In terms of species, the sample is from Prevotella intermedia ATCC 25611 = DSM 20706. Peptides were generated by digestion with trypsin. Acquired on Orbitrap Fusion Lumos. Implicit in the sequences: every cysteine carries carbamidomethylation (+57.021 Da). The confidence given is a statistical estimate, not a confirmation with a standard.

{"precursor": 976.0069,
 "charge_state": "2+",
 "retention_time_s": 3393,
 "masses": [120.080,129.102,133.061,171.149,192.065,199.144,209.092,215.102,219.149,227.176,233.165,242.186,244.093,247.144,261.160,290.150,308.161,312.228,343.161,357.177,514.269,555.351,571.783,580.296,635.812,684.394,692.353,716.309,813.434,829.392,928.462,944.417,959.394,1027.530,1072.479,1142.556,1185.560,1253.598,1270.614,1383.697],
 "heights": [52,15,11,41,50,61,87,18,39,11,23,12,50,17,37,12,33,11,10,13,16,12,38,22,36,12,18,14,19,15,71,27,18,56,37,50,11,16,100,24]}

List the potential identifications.
VVIKDEEDVDQILFVW(+3.99)
ID confidence: fairly confident

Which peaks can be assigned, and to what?
209.092: y1
308.161: y2
199.144: b2
312.228: b3
555.351: b5
684.394: b6
813.434: b7
928.462: b8
1027.530: b9
514.269: b9(2+)
1142.556: b10
571.783: b10(2+)
1270.614: b11
635.812: b11(2+)
1383.697: b12
692.353: b12(2+)
290.150: y2-H2O
1253.598: b11-NH3
171.149: a2
215.102: internal DV
219.149: internal FV-CO
227.176: internal IL
233.165: internal LF-CO
242.186: internal IK
244.093: internal DQ
247.144: internal FV
261.160: internal LF
343.161: internal VDQ
357.177: internal DQI
120.080: Imm-F

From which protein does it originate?
DUF4595 domain-containing protein (CTI18_00550, A0A2G8I8W0), residues 263 to 278 (shared; other genes: 6).

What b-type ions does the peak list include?
b2, b3, b5, b6, b7, b8, b9, b10, b11 and b12.